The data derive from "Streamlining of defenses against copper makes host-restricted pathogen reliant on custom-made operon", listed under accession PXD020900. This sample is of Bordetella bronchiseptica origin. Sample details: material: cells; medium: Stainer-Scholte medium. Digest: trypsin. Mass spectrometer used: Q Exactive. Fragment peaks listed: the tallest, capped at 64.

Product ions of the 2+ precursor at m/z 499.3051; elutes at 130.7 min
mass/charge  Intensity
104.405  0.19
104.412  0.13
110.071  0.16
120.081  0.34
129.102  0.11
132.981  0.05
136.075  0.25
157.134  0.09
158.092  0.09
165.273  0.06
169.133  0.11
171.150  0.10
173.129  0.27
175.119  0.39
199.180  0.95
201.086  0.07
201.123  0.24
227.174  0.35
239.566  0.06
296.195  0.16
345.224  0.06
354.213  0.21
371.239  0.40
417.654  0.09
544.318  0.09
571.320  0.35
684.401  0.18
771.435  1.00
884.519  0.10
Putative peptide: LLSLAEPVR
Certainty: 99%
Not ruled out: none found
PTMs: none | Molecular formula: C45H80N12O13 | Calculated monoisotopic mass: 996.5968 Da | Matched intensity: 72% | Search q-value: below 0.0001 | Protein match: Type III restriction enzyme (BB0913, A0A0H3LRK7) | Taxon: Bordetella bronchiseptica | Measured neutral mass: 996.596 Da | Order taken from the database: A5-E6, P7-V8
Peak annotations: 158.092: y1-NH3, 173.129: int LS-CO, 175.119: y1, 199.180: a2, 201.086: int AE, 201.123: int LS, 227.174: b2, 296.195: b3-H2O, 354.213: y3-NH3, 371.239: y3, 571.320: y5, 684.401: y6, 771.435: y7, 884.519: y8